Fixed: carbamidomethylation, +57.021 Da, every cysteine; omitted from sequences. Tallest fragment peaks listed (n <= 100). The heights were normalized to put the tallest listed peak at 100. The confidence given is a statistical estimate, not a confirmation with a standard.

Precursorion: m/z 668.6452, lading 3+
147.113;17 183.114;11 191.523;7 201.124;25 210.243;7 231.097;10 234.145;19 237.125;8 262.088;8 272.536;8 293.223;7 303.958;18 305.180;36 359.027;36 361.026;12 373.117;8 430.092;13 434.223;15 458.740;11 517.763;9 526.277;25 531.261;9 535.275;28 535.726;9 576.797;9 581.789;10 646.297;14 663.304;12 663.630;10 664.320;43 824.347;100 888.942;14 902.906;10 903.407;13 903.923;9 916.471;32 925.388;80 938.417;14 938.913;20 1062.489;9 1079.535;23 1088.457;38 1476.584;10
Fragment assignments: 147.11 (y1) | 183.11 (b2-NH3) | 201.12 (internal-SL) | 231.10 (internal-ET) | 234.15 (y2) | 262.09 (internal-TC) | 305.18 (y3) | 434.22 (y4) | 458.74 (b9++) | 531.26 (b10-H2O++) | 535.28 (y5) | 535.73 (y9-H2O++) | 581.79 (b11-H2O++) | 646.30 (y6-H2O) | 664.32 (y6) | 824.35 (y7) | 902.91 (y16++) | 903.41 (y16++ iso1) | 916.47 (b9) | 925.39 (y8) | 938.42 (y17++) | 938.91 (y17++ iso1) | 1079.54 (b10) | 1088.46 (y9) | 1476.58 (y13)
Candidate: KASLKDSGEYTCETEASK
Match confidence: high, 99%
Formula: C82H134N22O34S
Explained intensity: 73%
Organism: Mus musculus
Measured neutral mass: 2002.914 Da
Order not shown by the fragments: S3-K5, D6-E9

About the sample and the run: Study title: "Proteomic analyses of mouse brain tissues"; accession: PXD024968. Biological source: Mus musculus. Peptides were generated by digestion with trypsin. Spectra were acquired by HCD fragmentation; the instrument was Q Exactive HF.